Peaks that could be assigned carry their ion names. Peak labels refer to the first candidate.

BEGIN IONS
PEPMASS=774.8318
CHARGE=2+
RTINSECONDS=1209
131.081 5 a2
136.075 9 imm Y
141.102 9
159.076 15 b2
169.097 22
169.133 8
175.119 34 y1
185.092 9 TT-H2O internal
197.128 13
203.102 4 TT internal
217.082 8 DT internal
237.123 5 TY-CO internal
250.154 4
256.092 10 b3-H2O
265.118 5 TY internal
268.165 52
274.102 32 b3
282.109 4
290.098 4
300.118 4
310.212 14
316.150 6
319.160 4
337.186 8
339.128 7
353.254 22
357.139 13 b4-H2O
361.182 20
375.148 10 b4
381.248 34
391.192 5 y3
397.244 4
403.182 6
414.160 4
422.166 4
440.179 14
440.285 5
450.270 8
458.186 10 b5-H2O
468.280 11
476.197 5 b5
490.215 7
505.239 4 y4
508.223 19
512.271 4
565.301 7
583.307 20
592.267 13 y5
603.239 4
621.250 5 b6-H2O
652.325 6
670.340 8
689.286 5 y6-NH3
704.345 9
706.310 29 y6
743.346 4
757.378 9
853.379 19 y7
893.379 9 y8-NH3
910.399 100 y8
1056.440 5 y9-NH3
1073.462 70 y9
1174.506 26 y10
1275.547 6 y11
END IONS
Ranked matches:
#1 TGDTTYGFNSNTDR [0.99]
Modified residues: none | Chemical formula: C63H93N19O27 | Theoretical neutral mass: 1547.6488 Da | Precursor mass error: +0.1 ppm | Matched intensity: 55% | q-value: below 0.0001

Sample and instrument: Enzyme used for proteolysis: trypsin. Spectra were acquired by HCD fragmentation; the instrument was Q Exactive.